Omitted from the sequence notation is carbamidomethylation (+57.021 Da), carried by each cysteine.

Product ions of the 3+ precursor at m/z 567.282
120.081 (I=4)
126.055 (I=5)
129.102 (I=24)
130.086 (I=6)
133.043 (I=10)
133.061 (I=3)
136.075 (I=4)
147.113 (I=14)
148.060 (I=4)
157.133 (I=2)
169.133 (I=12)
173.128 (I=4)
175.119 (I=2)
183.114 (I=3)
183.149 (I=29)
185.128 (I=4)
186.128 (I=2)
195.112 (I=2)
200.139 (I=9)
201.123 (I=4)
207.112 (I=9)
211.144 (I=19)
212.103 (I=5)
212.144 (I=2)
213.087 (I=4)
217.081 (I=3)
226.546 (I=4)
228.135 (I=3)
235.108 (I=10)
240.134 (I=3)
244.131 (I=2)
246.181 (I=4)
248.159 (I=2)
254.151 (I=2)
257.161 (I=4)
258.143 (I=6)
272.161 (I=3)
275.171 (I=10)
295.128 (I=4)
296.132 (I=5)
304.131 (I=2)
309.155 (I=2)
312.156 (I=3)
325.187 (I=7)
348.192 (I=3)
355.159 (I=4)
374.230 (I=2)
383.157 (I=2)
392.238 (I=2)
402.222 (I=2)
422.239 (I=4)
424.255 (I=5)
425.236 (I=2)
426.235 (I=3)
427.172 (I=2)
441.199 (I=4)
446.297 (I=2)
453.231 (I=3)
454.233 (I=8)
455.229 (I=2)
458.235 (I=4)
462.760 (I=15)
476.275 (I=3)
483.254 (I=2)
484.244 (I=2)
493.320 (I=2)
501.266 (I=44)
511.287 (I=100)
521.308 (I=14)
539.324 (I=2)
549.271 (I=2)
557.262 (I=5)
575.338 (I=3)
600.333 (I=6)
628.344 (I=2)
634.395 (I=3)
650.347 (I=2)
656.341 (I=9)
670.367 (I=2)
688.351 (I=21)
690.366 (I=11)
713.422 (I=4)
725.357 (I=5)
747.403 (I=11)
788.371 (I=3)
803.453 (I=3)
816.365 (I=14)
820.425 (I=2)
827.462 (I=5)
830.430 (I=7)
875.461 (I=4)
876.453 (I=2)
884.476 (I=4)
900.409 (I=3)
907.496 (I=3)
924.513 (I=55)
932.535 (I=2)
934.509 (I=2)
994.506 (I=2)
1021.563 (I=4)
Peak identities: y1 +K 147.11 | y2 +T 248.16 | y4 +VE 476.28 | y6 +PD 688.35 | y8 +PV 884.48 | b5 557.26 | b6 +V 656.34 | b7 +C 816.37 | y1-H2O 129.10 | y1-NH3 130.09 | a6 628.34 | a7 788.37 | immonium C(cam) 133.04
Hits: {"DVRGEVCPVPDVETK": "90%"}
Formula: C71H118N20O26S; Monoisotopic mass: 1698.8247 Da; Intensity explained: 17%; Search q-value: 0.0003; Source protein: Redox protein, regulator of disulfide bond formation (Ferpe_0831, H9UBQ4); Specificity: one end was not made by the enzyme

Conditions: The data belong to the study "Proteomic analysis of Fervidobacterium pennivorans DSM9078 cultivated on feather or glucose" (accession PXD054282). The material is from Fervidobacterium pennivorans DSM 9078. Sample conditions: strain: DSM 9078; genome: CP003260. Digest: trypsin. MS used: Orbitrap Exploris 480.